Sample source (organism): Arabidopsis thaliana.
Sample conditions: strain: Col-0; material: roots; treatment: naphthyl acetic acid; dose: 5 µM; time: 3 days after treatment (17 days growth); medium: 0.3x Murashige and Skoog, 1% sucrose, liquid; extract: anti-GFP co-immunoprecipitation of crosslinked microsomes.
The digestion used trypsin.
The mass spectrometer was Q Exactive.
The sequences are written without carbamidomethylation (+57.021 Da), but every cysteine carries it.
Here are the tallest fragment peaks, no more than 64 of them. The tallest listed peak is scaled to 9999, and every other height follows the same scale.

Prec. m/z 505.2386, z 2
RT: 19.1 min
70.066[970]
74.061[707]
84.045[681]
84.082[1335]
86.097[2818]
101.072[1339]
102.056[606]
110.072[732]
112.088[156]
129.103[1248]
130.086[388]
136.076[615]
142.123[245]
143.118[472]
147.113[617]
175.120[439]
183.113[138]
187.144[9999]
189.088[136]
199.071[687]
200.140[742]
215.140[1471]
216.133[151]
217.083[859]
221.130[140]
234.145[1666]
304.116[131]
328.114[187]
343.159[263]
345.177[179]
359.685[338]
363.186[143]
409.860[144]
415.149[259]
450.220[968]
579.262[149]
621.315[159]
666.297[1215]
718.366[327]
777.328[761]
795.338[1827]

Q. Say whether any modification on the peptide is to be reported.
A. No reportable modification.

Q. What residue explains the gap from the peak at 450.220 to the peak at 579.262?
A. The gap amounts to 129.042; the matching residue is glutamate (E) at residue mass 129.043.

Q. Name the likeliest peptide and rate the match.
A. TLESESESK (0.99)

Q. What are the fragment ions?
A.
a(1)+: 74.061
immonium E-H2O: 84.045
immonium K-NH3: 84.082
immonium L/I: 86.097
immonium E: 102.056
y(1)-H2O+: 129.103
y(1)-NH3+: 130.086
y(1)+: 147.113
a(2)+: 187.144
int(ES-CO): 189.088
int(ES-H2O): 199.071
b(2)+: 215.140
y(2)-H2O+: 216.133
int(ES): 217.083
y(2)+: 234.145
int(SES): 304.116
y(3)-H2O+: 345.177
y(3)+: 363.186
y(4)+: 450.220
y(5)+: 579.262
y(6)+: 666.297
y(7)-H2O+: 777.328
y(7)+: 795.338